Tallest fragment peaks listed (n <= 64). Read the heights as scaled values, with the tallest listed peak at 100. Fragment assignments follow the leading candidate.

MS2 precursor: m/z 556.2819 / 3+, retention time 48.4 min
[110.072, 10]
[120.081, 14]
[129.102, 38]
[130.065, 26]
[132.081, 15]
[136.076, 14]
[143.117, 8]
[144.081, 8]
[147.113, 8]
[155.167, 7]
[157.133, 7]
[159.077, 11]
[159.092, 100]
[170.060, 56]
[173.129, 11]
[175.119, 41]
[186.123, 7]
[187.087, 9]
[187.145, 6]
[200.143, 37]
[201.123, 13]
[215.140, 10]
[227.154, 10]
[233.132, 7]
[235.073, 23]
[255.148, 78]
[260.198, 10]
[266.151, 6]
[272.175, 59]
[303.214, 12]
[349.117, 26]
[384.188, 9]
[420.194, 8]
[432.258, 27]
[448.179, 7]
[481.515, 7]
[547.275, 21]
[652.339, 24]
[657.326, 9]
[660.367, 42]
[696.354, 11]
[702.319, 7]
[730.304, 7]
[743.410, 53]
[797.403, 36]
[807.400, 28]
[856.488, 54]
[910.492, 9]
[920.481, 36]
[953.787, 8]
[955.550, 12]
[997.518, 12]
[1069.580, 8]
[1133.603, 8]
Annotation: immonium W at 159.092, y(1) at 175.119, a(2) at 272.175, y(2) at 303.214, int(SM[Oxidation]N) at 349.117, y(3) at 432.258, y(4) at 547.275, y(5) at 660.367, y(6) at 807.400, y(7)-CH4SO at 856.488, y(7) at 920.481, y(8)-CH4SO at 955.550, y(9) at 1133.603
Top hit: WLSM[Oxidation]NVLM[Oxidation]LDEKR - 99%
Mods: oxidation on M4 and oxidation on M8
Chemical formula: C72H119N19O22S2
Theoretical neutral mass: 1665.8218 Da
Precursor mass error: +1.2 ppm
Backbone bonds with an ion: 8 of 12
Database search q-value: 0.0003
Source protein: Glycine amidinotransferase, mitochondrial (GATM, P50440)
Location: 357-369
Organism: Homo sapiens
Residues the ladder does not order: W1-M4, N5-V6
Probable second peptide in the scan: LSITGTYDLK (2+), giving y(1) at 147.113, b(2) at 201.123, y(2) at 260.198, y(6) at 696.354, y(7) at 797.403, y(8) at 910.492, y(9) at 997.518

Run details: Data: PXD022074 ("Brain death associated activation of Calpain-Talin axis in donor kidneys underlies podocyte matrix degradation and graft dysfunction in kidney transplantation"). The analysed material came from Homo sapiens. The sample was digested using trypsin. Recorded on Q Exactive HF.